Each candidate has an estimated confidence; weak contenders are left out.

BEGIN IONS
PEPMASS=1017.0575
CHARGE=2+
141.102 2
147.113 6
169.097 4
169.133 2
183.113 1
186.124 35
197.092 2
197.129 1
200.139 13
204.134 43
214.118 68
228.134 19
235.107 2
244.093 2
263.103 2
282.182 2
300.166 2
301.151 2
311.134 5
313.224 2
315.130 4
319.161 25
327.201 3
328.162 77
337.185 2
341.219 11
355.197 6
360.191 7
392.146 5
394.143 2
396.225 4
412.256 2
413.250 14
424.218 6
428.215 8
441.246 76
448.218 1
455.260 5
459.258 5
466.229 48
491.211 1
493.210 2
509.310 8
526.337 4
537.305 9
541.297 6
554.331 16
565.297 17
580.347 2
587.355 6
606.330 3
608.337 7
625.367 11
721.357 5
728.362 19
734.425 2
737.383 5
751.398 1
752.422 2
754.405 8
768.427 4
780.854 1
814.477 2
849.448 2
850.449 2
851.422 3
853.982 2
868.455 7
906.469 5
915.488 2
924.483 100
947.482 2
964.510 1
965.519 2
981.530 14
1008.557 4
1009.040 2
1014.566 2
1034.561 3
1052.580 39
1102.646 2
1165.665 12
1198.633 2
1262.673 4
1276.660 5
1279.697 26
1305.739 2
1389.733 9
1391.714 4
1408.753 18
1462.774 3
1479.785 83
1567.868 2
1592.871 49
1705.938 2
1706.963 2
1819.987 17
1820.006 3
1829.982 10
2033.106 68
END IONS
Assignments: {"y1": 147.113, "y2": 204.134, "y3": 319.161, "y4": 466.229, "y5": 565.297, "y6": 728.362, "y8": 924.483, "y9": 1052.580, "y10": 1165.665, "y11": 1279.697, "y12": 1408.753, "y13": 1479.785, "y14": 1592.871, "y15": 1705.938, "y16": 1819.987, "b2": 214.118, "b3": 328.162, "b4": 441.246, "b5": 554.331, "b6": 625.367, "b7": 754.405, "b8": 868.455, "b9": 981.530, "b12": 1305.739, "b14": 1567.868, "b16": 1829.982, "b16²⁺": 915.488, "y3-H2O": 301.151, "y4-H2O": 448.218, "y8-H2O": 906.469, "y9-H2O": 1034.561, "y11-NH3": 1262.673, "y12-NH3": 1391.714, "y13-NH3": 1462.774, "b2-NH3": 197.092, "b3-NH3": 311.134, "b4-NH3": 424.218, "b5-NH3": 537.305, "b6-NH3": 608.337, "b7-NH3": 737.383, "b8-H2O": 850.449, "b8-NH3": 851.422, "b9-NH3": 964.510, "a2": 186.124, "a3": 300.166, "a4": 413.250, "a5": 526.337, "p-NH3²⁺": 1008.557, "p": 2033.106, "int PV-CO": 169.133, "int PV": 197.129, "int NL-CO": 200.139, "int NL": 228.134, "int FD-CO": 235.107, "int EN": 244.093, "int FD": 263.103, "int AEN": 315.130, "int VNL": 327.201, "int NLL": 341.219, "int PVY": 360.191, "int NLLA": 412.256, "int LAEN": 428.215, "int PVYV": 459.258, "int PVYVF": 606.330, "int PVYVFD": 721.357, "b9-NH3+i": 965.519}
Shortlist:
* NVNLLAENIKPVYVFDGK (0.99)
Modified residues: none
Molecular formula: C94H149N23O27
Monoisotopic mass: 2032.0993 Da
Share of listed intensity explained: 91%
Bonds covered: 15 of 17
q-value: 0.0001
Precursor neutral mass: 2032.100 Da
Residues the ladder does not order: N1-V2, P11-V12

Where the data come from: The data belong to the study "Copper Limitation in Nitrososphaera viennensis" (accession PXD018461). The material is from Nitrososphaera viennensis EN76. Sample conditions: strain: EN76; material: cells; treatment: copper limitation (TETA chelator); time: 13 days; extract: TRIzol protein extract. Proteins were digested with trypsin. Recorded on Q Exactive Plus. Processing: isotope clusters collapsed and converted to charge 1; other peaks left as measured.